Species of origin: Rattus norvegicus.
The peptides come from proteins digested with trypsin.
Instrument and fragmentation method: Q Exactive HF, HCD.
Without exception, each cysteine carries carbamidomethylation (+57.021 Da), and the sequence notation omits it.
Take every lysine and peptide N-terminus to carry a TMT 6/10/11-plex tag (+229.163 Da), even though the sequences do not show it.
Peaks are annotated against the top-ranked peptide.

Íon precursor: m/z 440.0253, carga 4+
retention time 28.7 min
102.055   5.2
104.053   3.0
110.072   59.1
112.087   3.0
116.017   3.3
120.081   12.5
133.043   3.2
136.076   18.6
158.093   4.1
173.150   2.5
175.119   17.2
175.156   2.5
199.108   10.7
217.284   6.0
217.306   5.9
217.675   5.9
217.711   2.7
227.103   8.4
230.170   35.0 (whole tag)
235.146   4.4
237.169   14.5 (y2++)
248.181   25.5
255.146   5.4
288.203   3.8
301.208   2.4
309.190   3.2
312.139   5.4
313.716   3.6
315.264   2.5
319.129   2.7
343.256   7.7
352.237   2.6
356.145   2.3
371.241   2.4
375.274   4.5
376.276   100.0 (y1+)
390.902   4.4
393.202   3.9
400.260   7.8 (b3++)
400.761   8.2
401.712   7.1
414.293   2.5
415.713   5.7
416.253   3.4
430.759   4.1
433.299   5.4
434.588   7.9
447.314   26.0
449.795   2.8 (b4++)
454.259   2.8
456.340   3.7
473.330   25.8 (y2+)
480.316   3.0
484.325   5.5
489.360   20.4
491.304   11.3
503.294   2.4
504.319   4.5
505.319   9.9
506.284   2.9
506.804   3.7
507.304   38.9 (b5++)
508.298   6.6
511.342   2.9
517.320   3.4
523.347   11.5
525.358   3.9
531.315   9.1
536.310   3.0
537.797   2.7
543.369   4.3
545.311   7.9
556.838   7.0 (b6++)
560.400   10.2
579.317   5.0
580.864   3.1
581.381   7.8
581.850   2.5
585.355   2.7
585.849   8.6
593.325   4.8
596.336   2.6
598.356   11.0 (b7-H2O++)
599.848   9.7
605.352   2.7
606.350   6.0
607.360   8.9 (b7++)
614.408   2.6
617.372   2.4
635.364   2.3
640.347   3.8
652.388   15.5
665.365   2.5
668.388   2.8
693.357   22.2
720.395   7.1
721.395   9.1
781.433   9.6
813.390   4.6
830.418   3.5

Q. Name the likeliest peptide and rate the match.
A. KPDVDVTAPK
Assignment confidence: 0.98

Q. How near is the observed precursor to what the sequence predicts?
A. The mass error is +1.0 ppm, as the calculated m/z is 440.0249.

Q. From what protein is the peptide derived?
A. AHNAK nucleoprotein (Ahnak, A0ABK0LFP9), residues 2810 to 2819 (shared; other genes: 3).

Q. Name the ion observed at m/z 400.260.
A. The ion b3++ gives the peak at m/z 400.260; it corresponds to the first 3 residues (KPD), charge 2+.